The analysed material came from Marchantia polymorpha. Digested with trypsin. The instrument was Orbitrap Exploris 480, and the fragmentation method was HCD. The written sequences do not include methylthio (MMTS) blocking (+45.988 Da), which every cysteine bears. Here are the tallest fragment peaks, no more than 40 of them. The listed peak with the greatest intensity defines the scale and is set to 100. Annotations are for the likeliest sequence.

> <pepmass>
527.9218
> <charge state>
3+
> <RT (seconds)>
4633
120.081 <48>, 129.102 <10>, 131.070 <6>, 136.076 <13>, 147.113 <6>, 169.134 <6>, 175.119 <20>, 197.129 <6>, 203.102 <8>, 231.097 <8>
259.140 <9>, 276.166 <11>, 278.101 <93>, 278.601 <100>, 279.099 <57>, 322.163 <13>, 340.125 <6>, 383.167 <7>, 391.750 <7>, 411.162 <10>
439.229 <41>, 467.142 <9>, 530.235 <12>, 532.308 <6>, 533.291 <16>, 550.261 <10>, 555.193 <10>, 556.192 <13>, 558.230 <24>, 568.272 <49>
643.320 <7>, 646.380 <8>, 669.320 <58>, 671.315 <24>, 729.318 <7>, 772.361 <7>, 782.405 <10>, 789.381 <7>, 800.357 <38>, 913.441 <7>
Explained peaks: 175.119 y1; 276.166 y2; 439.229 y3; 568.272 y4; 669.320 y5; 782.405 y6; 411.162 b4; 558.230 b5; 671.315 b6; 800.357 b7; 913.441 b8; 259.140 y2-NH3; 550.261 y4-H2O; 383.167 a4; 530.235 a5; 643.320 a6; 772.361 a7; 203.102 int TE-CO; 231.097 int TE; 340.125 int SDH; 120.081 imm(F); 136.076 imm(Y)
Proposed peptide: ASDHFLELTEYTR
Posterior probability: 99%
Mods: none | Chemical formula: C70H104N18O24 | Precursor mass error: -2.2 ppm | Matched intensity: 53% | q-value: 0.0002 | Precursor neutral mass: 1580.744 Da | Termini: one end was not made by the enzyme